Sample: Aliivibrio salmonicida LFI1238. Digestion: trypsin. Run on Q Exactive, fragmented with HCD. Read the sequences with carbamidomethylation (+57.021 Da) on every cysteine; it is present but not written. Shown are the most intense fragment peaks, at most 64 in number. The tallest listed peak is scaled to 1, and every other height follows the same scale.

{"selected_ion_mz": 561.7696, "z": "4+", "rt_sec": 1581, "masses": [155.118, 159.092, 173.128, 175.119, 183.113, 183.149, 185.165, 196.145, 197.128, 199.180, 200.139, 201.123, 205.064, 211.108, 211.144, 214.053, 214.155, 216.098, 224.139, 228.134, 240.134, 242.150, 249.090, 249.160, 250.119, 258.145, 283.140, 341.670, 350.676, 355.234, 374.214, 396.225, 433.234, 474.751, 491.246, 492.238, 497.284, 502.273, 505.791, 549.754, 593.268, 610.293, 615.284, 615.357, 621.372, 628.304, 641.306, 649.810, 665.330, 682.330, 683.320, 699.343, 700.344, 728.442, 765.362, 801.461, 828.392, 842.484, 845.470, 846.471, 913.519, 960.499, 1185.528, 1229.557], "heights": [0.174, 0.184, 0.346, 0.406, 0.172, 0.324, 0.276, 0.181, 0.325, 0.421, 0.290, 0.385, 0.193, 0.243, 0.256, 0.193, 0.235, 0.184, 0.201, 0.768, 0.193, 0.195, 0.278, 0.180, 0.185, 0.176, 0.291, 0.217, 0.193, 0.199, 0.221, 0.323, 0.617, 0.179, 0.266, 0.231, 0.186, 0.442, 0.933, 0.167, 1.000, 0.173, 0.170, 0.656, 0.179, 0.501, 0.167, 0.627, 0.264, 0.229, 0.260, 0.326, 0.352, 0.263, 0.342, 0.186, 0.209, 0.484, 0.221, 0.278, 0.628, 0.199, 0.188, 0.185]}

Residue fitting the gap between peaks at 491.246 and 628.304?
The distance between the peaks is 137.058, which fits the residue mass of histidine (H), 137.059.

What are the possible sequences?
QLLCQGM(+15.99)VLSDAFHHTNEK
Confidence: confident, 99%

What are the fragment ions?
- 214.155: a(2)
- 224.139: b(2)-H2O
- 242.150: b(2)
- 258.145: y(2)-H2O
- 355.234: b(3)
- 491.246: y(4)
- 492.238: y(8)^2
- 549.754: y(9)^2
- 593.268: y(10)^2
- 610.293: y(5)-H2O
- 628.304: y(5)
- 649.810: y(11)^2
- 682.330: b(6)-H2O
- 683.320: b(6)-NH3
- 699.343: y(12)^2
- 700.344: b(6)
- 765.362: y(6)
- 1185.528: y(10)

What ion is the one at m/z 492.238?
The peak at m/z 492.238 belongs to y(8)^2, i.e. the last 8 residues (AFHHTNEK), charge 2+.